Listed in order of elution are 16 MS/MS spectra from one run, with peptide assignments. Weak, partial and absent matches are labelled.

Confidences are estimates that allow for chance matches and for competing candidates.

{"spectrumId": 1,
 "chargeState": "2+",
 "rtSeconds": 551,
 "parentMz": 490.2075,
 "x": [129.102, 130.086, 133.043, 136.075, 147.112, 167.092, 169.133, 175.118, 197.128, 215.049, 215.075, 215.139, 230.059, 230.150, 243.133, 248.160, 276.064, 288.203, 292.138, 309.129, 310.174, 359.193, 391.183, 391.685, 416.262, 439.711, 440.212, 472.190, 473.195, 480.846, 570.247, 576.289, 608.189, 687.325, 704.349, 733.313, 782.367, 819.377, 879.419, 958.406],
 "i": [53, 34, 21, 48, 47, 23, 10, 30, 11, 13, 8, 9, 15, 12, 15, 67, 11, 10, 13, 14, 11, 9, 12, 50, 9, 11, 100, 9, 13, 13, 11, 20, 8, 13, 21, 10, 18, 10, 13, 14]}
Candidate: C(cam)DQC(cam)QLR - confident
Cleavage: one end was not made by the enzyme; Order not shown by the fragments: none
Fragment matches:
175.12,y1
704.35,y5
133.04,a1
576.29,y4
687.33,y5-NH3
276.06,b2
819.38,y6
288.20,y2
416.26,y3

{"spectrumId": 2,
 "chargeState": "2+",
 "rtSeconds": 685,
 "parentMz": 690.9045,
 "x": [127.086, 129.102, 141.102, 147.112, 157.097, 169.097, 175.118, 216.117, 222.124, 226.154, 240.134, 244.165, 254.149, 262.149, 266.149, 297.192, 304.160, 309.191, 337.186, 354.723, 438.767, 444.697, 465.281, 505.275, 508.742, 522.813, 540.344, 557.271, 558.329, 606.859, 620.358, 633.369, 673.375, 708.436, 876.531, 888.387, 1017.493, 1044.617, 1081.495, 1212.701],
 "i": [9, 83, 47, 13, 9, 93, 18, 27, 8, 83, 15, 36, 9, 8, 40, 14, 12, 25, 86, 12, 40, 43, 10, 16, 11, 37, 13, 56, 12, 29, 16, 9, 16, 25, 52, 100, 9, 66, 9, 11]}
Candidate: PAPAPAPAPAPAKPK - confident
Cleavage: one end was not made by the enzyme; Order not shown by the fragments: P1-A2, P5-A6, P7-A8, P9-A10, P11-K13
Fragment matches:
169.10,b2
337.19,b4
129.10,y1-H2O
226.15,y2-H2O
1044.62,y11
876.53,y9
141.10,a2
266.15,b3
438.77,y9(2+)
522.81,y11(2+)
244.17,y2
606.86,y13(2+)
708.44,y7
309.19,a4
505.28,b6
240.13,int APA
297.19,int PAK
147.11,y1
540.34,y5
354.72,y7(2+)
558.33,y12(2+)
1212.70,y13
465.28,int PAPAK

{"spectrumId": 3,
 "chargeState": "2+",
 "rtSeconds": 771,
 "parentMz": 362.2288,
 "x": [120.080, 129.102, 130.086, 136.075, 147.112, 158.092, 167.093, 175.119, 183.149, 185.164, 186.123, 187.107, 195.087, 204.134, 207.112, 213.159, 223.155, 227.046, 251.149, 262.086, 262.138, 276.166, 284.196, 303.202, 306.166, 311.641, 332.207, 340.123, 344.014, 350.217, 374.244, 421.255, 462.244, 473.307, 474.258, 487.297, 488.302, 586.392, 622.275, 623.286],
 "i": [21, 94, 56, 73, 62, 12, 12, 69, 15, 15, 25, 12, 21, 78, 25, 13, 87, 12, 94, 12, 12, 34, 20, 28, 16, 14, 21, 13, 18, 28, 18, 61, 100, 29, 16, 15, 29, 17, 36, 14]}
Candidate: HLVAVGK - confident
Cleavage: one end was not made by the enzyme; Order not shown by the fragments: none
Fragment matches:
129.10,y1-H2O
251.15,b2
223.16,a2
204.13,y2
147.11,y1
421.26,b4
130.09,y1-NH3
473.31,y5
350.22,b3
303.20,y3
186.12,y2-H2O
332.21,b3-H2O
284.20,int LVA
586.39,y6
185.16,int LV-CO
213.16,int LV
187.11,y2-NH3

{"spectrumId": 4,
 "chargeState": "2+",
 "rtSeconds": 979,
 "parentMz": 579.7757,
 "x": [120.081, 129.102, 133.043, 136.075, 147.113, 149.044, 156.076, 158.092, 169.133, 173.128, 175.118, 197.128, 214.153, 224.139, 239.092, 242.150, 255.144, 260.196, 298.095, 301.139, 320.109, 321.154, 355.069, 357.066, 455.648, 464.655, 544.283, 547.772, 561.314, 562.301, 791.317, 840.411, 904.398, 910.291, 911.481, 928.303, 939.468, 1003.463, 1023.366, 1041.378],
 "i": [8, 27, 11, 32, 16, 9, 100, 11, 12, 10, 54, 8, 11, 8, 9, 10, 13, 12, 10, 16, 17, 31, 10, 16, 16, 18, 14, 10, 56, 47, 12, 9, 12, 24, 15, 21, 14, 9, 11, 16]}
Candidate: RMPDGSM(ox)LVH - doubtful; alternatively RM(ox)PDGSMLVH - doubtful
Fragment matches for the leading candidate:
156.08,y1
321.15,y6-H2O(2+)
939.47,b9-CH4SO
255.14,y2
791.32,b7
904.40,b8
547.77,precursor-CH4SO(2+)
1003.46,b9

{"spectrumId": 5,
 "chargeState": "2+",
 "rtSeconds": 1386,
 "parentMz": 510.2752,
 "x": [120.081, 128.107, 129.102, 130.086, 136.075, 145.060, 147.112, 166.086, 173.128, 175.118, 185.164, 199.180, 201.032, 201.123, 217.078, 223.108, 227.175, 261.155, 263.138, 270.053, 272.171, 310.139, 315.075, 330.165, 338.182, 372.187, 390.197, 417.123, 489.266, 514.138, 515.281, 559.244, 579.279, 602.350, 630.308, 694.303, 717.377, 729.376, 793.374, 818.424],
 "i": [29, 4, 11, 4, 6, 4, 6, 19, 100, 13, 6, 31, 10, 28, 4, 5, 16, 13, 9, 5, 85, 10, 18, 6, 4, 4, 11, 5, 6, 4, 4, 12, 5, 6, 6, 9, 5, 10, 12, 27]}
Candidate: LLVDGEM(ox)VK - fairly confident
Cleavage: one end was not made by the enzyme; Order not shown by the fragments: G5-V8
Fragment matches:
199.18,a2
227.18,b2
793.37,y7
129.10,y1-H2O
729.38,y7-CH4SO
694.30,y6
630.31,y6-CH4SO
147.11,y1
579.28,y5
515.28,y5-CH4SO
130.09,y1-NH3

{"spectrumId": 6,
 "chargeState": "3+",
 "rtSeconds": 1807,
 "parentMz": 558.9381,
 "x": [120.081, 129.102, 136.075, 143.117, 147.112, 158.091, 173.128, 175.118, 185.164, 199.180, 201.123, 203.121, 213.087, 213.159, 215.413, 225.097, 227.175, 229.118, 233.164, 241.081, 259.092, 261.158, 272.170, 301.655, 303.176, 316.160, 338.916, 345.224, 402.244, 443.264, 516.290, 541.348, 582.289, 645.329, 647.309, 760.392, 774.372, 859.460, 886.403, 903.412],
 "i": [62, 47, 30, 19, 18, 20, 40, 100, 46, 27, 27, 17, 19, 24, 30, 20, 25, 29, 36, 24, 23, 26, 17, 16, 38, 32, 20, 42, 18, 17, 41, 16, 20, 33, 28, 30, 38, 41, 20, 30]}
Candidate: LVEEMGIEEENVQR - confident
Cleavage: one end was not made by the enzyme; Order not shown by the fragments: L1-V2, E3-I7
Fragment matches:
175.12,y1
185.16,a2
516.29,y4
774.37,y6
303.18,y2
645.33,y5
903.41,y7
213.16,b2
158.09,y1-NH3
402.24,y3

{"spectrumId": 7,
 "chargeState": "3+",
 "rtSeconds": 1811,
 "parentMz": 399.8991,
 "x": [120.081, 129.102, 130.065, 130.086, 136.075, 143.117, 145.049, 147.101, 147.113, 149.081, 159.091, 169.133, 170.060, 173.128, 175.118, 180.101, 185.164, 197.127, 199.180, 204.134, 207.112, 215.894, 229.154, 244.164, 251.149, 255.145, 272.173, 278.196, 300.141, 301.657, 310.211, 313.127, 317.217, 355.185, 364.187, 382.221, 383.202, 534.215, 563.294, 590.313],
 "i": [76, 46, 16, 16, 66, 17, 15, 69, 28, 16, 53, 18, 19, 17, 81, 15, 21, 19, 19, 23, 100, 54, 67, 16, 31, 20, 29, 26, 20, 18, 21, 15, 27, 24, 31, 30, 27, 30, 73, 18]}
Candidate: KLPVLLDEDR - tentative; alternatively LNRALDRSPR - doubtful
Fragment matches for the leading candidate:
175.12,y1
534.22,y4

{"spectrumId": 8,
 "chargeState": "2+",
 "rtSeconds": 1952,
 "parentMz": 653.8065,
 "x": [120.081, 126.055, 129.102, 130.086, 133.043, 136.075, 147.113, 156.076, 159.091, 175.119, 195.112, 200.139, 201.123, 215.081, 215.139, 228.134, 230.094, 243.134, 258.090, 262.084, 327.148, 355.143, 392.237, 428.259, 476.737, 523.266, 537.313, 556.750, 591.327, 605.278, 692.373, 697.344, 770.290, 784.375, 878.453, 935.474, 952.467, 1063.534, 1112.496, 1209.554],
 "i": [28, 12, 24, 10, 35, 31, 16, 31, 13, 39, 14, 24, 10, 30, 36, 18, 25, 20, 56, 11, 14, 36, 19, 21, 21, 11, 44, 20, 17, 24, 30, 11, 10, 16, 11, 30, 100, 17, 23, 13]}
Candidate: PPC(cam)PASC(cam)PPPAR - confident
Cleavage: one end was not made by the enzyme; Order not shown by the fragments: P4-A5, P8-A11
Fragment matches:
952.47,y9
537.31,y5
175.12,y1
355.14,b3
133.04,immonium C(cam)
605.28,y11(2+)
1112.50,y10
476.74,y9(2+)
556.75,y10(2+)
784.38,y7
327.15,a3
195.11,b2
1209.55,y11
697.34,y6
770.29,b7

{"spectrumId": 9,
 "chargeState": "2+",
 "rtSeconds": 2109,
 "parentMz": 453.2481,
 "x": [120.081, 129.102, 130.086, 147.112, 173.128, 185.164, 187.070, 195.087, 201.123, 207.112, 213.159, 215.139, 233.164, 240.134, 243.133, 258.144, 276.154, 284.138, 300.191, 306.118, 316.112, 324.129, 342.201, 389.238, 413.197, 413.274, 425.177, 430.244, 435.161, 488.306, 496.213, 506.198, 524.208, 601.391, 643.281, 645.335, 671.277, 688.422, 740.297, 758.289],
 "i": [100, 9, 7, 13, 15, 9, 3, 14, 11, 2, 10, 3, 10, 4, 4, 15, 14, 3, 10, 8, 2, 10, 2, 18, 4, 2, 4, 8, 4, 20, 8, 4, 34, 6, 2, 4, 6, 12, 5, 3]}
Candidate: no reliable match

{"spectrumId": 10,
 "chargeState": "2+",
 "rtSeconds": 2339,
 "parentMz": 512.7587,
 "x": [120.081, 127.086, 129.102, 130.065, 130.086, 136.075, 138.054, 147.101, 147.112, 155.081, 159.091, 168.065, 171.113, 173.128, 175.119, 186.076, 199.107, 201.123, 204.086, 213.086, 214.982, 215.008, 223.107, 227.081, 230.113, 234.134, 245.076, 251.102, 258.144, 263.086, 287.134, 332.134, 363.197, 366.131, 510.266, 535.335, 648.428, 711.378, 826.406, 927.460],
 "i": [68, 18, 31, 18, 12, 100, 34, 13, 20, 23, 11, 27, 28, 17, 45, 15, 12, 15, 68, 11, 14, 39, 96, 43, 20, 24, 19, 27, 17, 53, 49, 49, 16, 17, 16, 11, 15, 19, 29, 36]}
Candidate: PTDEFFLR - leaning
Fragment matches:
120.08,immonium F
175.12,y1
927.46,y7
826.41,y6
171.11,a2
711.38,y5
199.11,b2

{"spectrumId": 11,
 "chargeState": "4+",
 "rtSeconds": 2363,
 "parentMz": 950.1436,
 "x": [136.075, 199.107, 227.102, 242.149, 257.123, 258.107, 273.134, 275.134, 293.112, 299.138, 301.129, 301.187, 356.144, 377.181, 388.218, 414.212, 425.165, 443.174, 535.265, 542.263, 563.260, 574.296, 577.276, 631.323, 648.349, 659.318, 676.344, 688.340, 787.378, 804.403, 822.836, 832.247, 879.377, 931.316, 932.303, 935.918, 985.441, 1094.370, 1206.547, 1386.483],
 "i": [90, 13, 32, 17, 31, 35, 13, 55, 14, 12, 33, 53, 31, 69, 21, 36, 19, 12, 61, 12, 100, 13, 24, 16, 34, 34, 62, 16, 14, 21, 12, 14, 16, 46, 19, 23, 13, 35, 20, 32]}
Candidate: C(pyrocam)GC(cam)HYNGVYYEPEESVLIENC(cam)QQHC(cam)VC(cam)QPGK - doubtful
Fragment matches:
136.08,immonium Y
301.19,y3
931.32,b8
1094.37,b9
1386.48,b11
356.14,int EPE
935.92,y15(2+)
1206.55,y20(2+)
879.38,y14(2+)
688.34,y6
832.25,b7
443.17,int PEES
822.84,y13(2+)

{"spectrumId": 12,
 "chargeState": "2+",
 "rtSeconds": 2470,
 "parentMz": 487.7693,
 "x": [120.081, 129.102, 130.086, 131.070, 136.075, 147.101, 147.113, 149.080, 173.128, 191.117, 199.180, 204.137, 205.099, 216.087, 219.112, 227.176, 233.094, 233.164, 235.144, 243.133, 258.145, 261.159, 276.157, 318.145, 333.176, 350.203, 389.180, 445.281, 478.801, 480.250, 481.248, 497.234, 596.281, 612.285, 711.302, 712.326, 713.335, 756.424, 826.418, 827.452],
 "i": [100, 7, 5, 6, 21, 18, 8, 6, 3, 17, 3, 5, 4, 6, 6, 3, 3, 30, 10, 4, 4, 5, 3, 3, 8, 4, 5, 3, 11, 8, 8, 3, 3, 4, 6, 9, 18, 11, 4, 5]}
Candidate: FAGPENVIK - leaning
Fragment matches:
120.08,immonium F
191.12,a2
756.42,y7
147.11,y1
129.10,y1-H2O
219.11,b2
130.09,y1-NH3
827.45,y8
350.20,y6(2+)

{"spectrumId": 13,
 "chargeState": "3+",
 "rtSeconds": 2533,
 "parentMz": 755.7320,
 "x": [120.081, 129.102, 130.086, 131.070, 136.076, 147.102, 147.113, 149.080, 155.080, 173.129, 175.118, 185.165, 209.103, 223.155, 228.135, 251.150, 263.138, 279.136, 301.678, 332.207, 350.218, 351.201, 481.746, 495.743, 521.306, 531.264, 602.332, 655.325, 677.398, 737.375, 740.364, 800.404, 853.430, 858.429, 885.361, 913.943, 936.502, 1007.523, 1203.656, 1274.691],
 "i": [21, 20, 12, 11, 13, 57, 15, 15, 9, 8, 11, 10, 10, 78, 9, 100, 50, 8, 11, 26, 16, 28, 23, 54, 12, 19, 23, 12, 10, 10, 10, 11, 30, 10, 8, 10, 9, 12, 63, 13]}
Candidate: HLVTVN(deam)GMHAPGLC(cam)VRGIGFK picked at isotope +1 - fairly confident
Order not shown by the fragments: H1-L2, T4-N6, G7-M8, P11-L13, C14-V15, G17-I18, G19-F20
Fragment matches:
251.15,b2
223.16,a2
1203.66,y11
495.74,b9(2+)
853.43,b8
351.20,y3
332.21,b3-H2O
602.33,y11(2+)
120.08,immonium F
129.10,y1-H2O
531.26,b10(2+)
350.22,b3
147.11,y1
1274.69,y12
1007.52,y19(2+)
521.31,y5
130.09,y1-NH3
800.40,y15(2+)
677.40,y6
209.10,int HA
155.08,int PG
936.50,y8
228.14,int GIG

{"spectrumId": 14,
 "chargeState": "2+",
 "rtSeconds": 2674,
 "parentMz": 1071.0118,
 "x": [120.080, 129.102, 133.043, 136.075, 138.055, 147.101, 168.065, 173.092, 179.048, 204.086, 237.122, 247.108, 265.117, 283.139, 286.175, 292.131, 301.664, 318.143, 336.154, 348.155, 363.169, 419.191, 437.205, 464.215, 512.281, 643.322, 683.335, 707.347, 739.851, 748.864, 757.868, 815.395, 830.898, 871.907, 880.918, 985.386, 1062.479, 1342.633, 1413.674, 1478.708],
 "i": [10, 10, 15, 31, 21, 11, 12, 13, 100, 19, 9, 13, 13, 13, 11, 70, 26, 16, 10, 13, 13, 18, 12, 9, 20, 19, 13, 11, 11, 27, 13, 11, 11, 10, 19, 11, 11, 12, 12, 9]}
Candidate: MPGQTKPLC(cam)DTLATYTAIC(cam) - fairly confident
Cleavage: one end was not made by the enzyme; Order not shown by the fragments: M1-K6, P7-L12
Fragment matches:
179.05,y1
292.13,y2
136.08,immonium Y
748.86,b14-H2O(2+)
512.28,int PGQTK
880.92,b16-H2O(2+)
643.32,b6
318.14,int ATY-H2O
133.04,immonium C(cam)
265.12,int TY
173.09,int AT
757.87,b14(2+)
283.14,int PGQ
247.11,int TY-H2O
363.17,y3
1342.63,b12
1413.67,b13
437.21,int ATYT
707.35,b13(2+)
286.18,int TLA
336.15,int ATY
237.12,int TY-CO
464.22,y4

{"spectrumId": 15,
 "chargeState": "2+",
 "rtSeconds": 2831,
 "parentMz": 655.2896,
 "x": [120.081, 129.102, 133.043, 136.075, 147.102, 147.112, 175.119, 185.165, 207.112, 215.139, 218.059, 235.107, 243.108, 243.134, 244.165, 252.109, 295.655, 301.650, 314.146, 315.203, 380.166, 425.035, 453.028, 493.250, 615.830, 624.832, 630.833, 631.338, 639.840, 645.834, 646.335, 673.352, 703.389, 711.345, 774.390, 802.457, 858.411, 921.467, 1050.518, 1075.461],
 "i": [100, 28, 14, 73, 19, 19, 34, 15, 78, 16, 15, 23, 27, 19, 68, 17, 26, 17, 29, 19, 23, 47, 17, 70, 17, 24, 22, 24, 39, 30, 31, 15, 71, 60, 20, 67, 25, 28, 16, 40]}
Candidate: SFGC(cam)FPEYFR - leaning
Fragment matches:
120.08,immonium F
207.11,a2
136.08,immonium Y
711.35,y5
1075.46,y8
175.12,y1
858.41,y6
235.11,b2
133.04,immonium C(cam)

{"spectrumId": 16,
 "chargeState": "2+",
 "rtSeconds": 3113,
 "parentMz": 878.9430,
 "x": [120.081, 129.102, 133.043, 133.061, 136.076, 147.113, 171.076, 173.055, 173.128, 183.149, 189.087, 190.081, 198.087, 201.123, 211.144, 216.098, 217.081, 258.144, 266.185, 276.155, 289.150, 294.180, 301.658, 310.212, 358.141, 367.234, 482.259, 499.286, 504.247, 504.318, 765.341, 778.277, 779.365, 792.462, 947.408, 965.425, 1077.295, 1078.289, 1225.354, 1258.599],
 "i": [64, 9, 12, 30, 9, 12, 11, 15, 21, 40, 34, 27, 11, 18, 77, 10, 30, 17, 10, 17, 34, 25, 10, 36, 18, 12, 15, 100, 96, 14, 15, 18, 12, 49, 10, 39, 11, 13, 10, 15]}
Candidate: SLFSSAENEPPVPLVGN - fairly confident
Cleavage: one end was not made by the enzyme; Order not shown by the fragments: S1-L2, F3-E9, P10-V12, P13-L14
Fragment matches:
499.29,y5
504.25,b5-H2O
211.14,int PL
120.08,immonium F
792.46,y8
183.15,int PL-CO
965.43,b9
310.21,int VPL
289.15,y3
133.06,y1
190.08,y2
294.18,int PPV
173.13,a2
201.12,b2
1258.60,b12
173.06,y2-NH3
482.26,y5-NH3
504.32,int PPVPL
367.23,int PLVG
947.41,b9-H2O

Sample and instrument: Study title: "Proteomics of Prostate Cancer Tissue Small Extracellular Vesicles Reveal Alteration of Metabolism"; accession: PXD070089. Source organism: Mus musculus. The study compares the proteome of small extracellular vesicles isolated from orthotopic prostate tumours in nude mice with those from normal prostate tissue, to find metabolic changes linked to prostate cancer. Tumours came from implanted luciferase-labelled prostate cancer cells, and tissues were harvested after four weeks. Sample conditions: material: prostate tissue small extracellular vesicles; extract: ultracentrifugation with iodixanol density cushion. enzyme=trypsin. Spectra were acquired by HCD fragmentation; the instrument was Q Exactive HF.